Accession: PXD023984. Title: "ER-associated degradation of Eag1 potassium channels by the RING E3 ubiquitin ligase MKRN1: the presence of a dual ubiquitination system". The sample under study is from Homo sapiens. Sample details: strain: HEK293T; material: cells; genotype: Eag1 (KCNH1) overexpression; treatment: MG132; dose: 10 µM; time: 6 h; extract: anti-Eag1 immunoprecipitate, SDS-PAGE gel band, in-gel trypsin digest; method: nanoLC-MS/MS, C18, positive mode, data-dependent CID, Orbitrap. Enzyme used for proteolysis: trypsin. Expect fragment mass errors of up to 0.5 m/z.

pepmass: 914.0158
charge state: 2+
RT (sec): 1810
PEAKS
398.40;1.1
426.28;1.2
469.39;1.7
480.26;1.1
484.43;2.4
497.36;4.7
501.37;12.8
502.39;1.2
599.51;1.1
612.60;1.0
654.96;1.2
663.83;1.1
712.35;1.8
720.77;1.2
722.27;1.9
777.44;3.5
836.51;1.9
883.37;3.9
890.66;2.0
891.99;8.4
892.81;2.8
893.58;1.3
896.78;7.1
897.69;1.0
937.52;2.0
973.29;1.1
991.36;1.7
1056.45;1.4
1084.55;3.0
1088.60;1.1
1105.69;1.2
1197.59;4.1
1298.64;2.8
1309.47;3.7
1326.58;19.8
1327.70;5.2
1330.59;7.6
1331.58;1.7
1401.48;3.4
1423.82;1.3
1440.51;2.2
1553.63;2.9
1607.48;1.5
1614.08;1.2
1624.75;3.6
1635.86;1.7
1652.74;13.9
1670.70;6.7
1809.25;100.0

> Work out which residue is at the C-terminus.
Arginine, i.e. R.

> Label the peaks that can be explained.
501.37 y4; 1330.59 y11; 1401.48 y12 +A; 1670.70 y15 +GLV; 497.36 b5; 937.52 b9; 1084.55 b10 +F; 1197.59 b11 +L; 1326.58 b12 +E; 1440.51 b13 +N; 1553.63 b14 +I; 777.44 b14²⁺; 1652.74 b15 +V; 1309.47 b12-NH3; 1298.64 a12; 1624.75 a15; 502.39 y4+i; 1327.70 b12+i; 1331.58 y11+i

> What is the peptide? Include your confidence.
RGLVAPQNTFLENIVR (99%)

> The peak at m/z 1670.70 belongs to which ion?
What appears at m/z 1670.70 is y15, namely the last 15 residues (GLVAPQNTFLENIVR), charge 1+.

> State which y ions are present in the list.
y4, y11, y12 and y15.